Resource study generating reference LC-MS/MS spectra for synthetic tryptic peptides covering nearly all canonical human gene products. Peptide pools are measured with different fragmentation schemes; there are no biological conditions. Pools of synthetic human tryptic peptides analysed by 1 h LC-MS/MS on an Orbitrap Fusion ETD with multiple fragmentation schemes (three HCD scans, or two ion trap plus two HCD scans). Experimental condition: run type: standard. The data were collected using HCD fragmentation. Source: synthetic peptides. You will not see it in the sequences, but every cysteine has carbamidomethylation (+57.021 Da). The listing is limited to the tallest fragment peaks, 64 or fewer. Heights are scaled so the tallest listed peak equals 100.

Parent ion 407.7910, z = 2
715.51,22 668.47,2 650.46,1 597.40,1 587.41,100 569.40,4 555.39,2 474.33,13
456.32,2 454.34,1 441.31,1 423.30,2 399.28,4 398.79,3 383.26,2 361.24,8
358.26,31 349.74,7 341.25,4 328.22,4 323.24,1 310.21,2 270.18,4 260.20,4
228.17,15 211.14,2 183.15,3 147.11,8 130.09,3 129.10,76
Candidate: VKLLTLK, probability 0.99
Modified residues: none | Elemental formula: C39H75N9O9 | Mass error: -1.6 ppm | Backbone bonds with an ion: 6 of 6 | Observed mass: 813.567 Da
Peak assignments:
715.51,22[y6] 668.47,2[b6] 650.46,1[b6-18] 597.40,1[unassigned] 587.41,100[y5] 569.40,4[y5-18] 555.39,2[b5] 474.33,13[y4]
456.32,2[y4-18] 454.34,1[b4] 441.31,1[LLTL internal] 423.30,2[unassigned] 399.28,4[precursor-17^2+] 398.79,3[precursor-18^2+] 383.26,2[unassigned] 361.24,8[y3]
358.26,31[y6^2+] 349.74,7[y6-17^2+] 341.25,4[b3] 328.22,4[LLT internal] 323.24,1[b3-18] 310.21,2[LLT-18 internal] 270.18,4[unassigned] 260.20,4[y2]
228.17,15[b2] 211.14,2[b2-17] 183.15,3[unassigned] 147.11,8[y1] 130.09,3[y1-17] 129.10,76[y1-18]